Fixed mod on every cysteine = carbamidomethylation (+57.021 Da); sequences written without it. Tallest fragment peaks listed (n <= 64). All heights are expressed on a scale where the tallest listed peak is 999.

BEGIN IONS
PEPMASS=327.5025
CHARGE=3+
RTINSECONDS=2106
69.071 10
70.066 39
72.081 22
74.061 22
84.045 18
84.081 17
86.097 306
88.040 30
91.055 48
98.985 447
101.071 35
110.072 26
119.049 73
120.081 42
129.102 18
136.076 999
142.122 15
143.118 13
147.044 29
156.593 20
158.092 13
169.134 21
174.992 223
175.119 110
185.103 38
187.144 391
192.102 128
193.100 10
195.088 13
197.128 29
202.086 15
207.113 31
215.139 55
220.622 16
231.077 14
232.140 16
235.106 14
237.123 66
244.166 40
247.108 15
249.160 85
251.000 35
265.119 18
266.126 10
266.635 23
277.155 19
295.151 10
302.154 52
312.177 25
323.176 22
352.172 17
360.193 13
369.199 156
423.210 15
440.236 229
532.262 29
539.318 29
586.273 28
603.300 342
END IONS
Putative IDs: {"YTIYAGHR": "99%"}
PTMs: none
Calculated monoisotopic mass: 979.4876 Da
Mass error: -1.9 ppm
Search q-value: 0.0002
From protein: Uncharacterized protein (PBR_2004, D8DWH1)
Organism: Segatella baroniae
Measured neutral mass: 979.486 Da
Stretches of unproven order: Y1-T2
Annotation: {"74.061": "Imm-T", "86.097": "Imm-L/I", "110.072": "Imm-H", "136.076": "Imm-Y", "156.593": "y2++", "158.092": "y1-NH3", "175.119": "y1", "185.103": "y3++", "187.144": "int. TI-CO", "195.088": "int. GH", "197.128": "int. TI-H2O", "207.113": "int. YA-CO", "215.139": "int. TI", "220.622": "y4++", "235.106": "int. YA", "237.123": "a2", "247.108": "b2-H2O", "249.160": "int. IY-CO", "265.119": "b2", "266.126": "int. AGH", "277.155": "int. IY", "295.151": "y2-NH3", "302.154": "y5++", "312.177": "y2", "352.172": "y3-NH3", "360.193": "b3-H2O", "369.199": "y3", "423.210": "y4-NH3", "440.236": "y4", "586.273": "y5-NH3", "603.300": "y5"}

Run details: The sample derives from Segatella baroniae B14. Sample details: strain: B14; material: cells; medium: M2-B. The sample was digested using trypsin. Instrument used: Q Exactive HF. Fragmentation used: HCD.